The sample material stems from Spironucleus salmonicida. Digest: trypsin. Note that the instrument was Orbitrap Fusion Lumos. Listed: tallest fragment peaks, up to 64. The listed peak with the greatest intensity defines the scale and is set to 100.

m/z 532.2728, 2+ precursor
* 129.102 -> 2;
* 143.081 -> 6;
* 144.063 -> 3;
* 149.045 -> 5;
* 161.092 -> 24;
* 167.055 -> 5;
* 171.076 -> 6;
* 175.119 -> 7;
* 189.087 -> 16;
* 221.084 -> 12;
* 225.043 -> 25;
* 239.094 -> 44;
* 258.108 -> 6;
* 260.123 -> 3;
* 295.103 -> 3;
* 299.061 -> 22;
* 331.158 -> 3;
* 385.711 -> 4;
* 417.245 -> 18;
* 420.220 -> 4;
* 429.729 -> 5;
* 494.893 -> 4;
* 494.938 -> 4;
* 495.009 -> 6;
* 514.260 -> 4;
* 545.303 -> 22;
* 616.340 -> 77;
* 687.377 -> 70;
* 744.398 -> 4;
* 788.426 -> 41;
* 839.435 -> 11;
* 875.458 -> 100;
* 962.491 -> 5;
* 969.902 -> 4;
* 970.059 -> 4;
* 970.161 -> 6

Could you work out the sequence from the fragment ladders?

Precursor m/z 532.2728 at 2+ works out to 1062.531 Da neutral mass.

With water plus a proton (19.018) as the starting point, the y ladder from the C-terminus reads:
y1 175.119: +156.101 = R
y3 417.245: +242.126 = a gap, perhaps E + L/I, or K + N
y4 545.303: +128.058 = Q
y5 616.340: +71.037 = A
y6 687.377: +71.037 = A
y7 788.426: +101.049 = T
y8 875.458: +87.032 = S
y9 962.491: +87.033 = S
Whole peptide (MH+) minus the last y ion: 101.05 = T

So far the sequence reads TSSTAAQ<gap 242.126>R, with masses in place of the unread parts.

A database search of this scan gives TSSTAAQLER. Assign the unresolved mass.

242.126: LE, 242.127 by calculation
The whole peptide comes to 1062.531 Da, against 1062.531 measured.

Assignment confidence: 0.99
Fragment ions:
y1: 175.119
y3: 417.245
y4: 545.303
y5: 616.340
y6: 687.377
y7: 788.426
y8: 875.458
y9: 962.491
b2: 189.087
y7-18^2: 385.711
b2-18: 171.076
b3-18: 258.108
a2: 161.092
int. AA: 143.081
int. STA: 260.123
int. STAA: 331.158